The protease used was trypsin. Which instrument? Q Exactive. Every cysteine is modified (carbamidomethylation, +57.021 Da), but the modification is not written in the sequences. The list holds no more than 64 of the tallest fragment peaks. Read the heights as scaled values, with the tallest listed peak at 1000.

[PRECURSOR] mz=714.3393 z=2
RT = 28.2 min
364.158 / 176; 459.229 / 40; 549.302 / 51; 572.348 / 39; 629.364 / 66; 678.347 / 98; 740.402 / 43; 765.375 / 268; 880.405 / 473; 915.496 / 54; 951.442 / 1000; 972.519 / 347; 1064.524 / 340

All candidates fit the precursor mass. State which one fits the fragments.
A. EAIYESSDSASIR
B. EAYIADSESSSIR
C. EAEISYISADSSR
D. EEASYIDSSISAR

B, sequence EAYIADSESSSIR. Counting the matched b and y ions gives 1 for A, 7 for B, 0 for C and 0 for D.

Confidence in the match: 0.99
Ion assignments: 549.302 y5, 678.347 y6, 765.375 y7, 880.405 y8, 951.442 y9, 1064.524 y10, 364.158 b3, 459.229 b4-H2O